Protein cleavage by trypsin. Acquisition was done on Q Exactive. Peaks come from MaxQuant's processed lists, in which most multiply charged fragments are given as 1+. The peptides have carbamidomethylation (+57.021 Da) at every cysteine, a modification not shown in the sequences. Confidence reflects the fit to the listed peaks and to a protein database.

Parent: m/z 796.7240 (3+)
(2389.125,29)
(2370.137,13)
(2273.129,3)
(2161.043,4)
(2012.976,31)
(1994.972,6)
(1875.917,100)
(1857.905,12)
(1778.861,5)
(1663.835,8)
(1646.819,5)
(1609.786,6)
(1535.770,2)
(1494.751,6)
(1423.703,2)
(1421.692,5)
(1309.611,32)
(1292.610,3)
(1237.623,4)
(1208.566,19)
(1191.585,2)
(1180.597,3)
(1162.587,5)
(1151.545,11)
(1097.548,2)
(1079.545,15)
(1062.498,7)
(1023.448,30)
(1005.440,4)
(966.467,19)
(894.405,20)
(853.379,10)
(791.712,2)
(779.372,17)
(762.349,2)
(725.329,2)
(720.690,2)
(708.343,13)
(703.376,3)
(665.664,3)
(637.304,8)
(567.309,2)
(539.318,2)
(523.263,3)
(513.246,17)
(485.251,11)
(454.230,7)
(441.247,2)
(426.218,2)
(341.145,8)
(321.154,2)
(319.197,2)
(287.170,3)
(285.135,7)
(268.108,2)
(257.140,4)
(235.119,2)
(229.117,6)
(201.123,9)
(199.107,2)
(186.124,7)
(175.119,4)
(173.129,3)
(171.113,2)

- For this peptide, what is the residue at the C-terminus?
  R, arginine.

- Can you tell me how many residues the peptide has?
  The peptide is 21 residues long.

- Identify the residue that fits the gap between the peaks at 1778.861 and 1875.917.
  The two peaks differ by 97.056; this matches proline (P), residue mass 97.053.

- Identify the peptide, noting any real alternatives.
  - DLFHPDQLITGKEDAANNYAR, 99%

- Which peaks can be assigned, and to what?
  175.119 y1, 523.263 y4, 637.304 y5, 708.343 y6, 779.372 y7, 894.405 y8, 1023.448 y9, 1151.545 y10, 1208.566 y11, 1309.611 y12, 1535.770 y14, 1663.835 y15, 1778.861 y16, 1875.917 y17, 2012.976 y18, 720.690 y19^3+, 2273.129 y20, 229.117 b2, 513.246 b4, 725.329 b6, 853.379 b7, 966.467 b8, 1079.545 b9, 1180.597 b10, 1237.623 b11, 1494.751 b13, 1609.786 b14, 762.349 y7-17, 1005.440 y9-18, 1646.819 y15-17, 1857.905 y17-18, 1994.972 y18-18, 1162.587 b10-18, 201.123 a2, 485.251 a4, 186.124 GK internal, 235.119 HP internal, 257.140 FH-28 internal, 285.135 FH internal, 287.170 TGK internal, 341.145 PDQ internal, 454.230 PDQL internal, 567.309 PDQLI internal